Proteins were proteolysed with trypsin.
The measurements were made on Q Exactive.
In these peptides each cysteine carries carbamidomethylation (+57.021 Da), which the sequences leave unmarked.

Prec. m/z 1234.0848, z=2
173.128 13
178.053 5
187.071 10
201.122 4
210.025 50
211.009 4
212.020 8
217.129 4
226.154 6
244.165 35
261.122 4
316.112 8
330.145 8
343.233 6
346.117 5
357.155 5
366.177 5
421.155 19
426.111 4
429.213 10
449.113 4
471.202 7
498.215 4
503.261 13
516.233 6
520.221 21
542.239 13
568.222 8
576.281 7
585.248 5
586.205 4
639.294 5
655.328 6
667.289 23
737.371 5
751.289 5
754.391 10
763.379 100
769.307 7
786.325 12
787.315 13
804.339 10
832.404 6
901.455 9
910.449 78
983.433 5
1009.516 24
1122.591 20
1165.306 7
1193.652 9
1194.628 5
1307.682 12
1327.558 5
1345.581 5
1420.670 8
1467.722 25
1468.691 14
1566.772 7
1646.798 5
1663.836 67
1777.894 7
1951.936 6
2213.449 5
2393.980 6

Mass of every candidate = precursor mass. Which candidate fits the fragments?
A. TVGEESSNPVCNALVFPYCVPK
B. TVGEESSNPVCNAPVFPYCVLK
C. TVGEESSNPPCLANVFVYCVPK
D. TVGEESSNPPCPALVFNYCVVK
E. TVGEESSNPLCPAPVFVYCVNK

It's A: TVGEESSNPVCNALVFPYCVPK.

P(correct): 99%
Assignments: 173.128 [a_2]; 187.071 [int GE]; 201.122 [b_2]; 226.154 [y_2-H2O]; 244.165 [y_2]; 261.122 [int PY]; 316.112 [int GEE]; 343.233 [y_3]; 346.117 [int CNA]; 421.155 [int PYC]; 471.202 [int NPVC]; 498.215 [b_5-H2O]; 503.261 [y_4]; 516.233 [b_5]; 520.221 [int PYCV]; 542.239 [int PVCNA]; 568.222 [int FPYC]; 585.248 [b_6-H2O]; 763.379 [y_6]; 786.325 [b_8-H2O]; 787.315 [b_8-NH3]; 804.339 [b_8]; 832.404 [y_14²⁺]; 910.449 [y_7]; 983.433 [b_10-NH3]; 1009.516 [y_8]; 1122.591 [y_9]; 1193.652 [y_10]; 1307.682 [y_11]; 1327.558 [b_13-H2O]; 1345.581 [b_13]; 1467.722 [y_12]; 1566.772 [y_13]; 1646.798 [y_14-NH3]; 1663.836 [y_14]; 1777.894 [y_15]; 1951.936 [y_17]